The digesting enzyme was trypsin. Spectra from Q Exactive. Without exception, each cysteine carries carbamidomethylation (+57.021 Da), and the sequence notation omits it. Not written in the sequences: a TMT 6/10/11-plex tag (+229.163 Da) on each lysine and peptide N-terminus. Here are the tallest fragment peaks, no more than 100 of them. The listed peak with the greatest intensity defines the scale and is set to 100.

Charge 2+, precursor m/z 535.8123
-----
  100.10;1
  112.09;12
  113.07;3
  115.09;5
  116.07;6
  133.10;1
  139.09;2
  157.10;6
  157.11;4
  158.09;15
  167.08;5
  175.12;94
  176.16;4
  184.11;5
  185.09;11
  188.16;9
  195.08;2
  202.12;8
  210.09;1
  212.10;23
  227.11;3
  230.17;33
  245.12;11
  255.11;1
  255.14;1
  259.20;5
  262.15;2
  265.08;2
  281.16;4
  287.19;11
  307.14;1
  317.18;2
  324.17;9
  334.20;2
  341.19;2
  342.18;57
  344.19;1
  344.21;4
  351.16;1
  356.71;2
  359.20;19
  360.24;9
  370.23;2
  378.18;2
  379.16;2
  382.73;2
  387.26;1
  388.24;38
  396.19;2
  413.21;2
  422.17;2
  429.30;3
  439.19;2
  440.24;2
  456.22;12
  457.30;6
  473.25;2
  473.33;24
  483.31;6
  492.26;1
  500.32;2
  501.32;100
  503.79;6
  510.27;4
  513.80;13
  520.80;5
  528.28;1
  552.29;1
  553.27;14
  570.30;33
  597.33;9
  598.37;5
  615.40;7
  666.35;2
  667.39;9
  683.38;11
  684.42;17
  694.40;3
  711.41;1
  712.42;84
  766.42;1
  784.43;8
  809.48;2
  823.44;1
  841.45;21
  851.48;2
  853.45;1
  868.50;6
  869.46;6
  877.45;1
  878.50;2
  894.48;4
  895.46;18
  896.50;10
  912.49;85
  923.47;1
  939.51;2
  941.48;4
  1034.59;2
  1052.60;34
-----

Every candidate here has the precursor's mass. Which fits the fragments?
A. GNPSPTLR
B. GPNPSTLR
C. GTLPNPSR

GTLPNPSR (C).

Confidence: 99%
What each peak is:
mz,ion
112.09,Imm-R-NH3
157.10,int(PS-CO)
157.11,y1-H2O
158.09,y1-NH3
167.08,int(PS-H2O)
175.12,y1
184.11,int(PN-CO)
185.09,int(PS)
212.10,int(PN)
230.17,tag ion
245.12,y2-NH3
259.20,a1
262.15,y2
287.19,b1
341.19,y3-H2O
342.18,y3-NH3
359.20,y3
360.24,a2
370.23,b2-H2O
388.24,b2
396.19,int(PNPS)
456.22,y4-NH3
473.25,y4
473.33,a3
483.31,b3-H2O
501.32,b3
552.29,y5-H2O
553.27,y5-NH3
570.30,y5
598.37,b4
666.35,y6-NH3
683.38,y6
684.42,a5
694.40,b5-H2O
712.42,b5
766.42,y7-H2O
784.43,y7
809.48,b6
868.50,a7
896.50,b7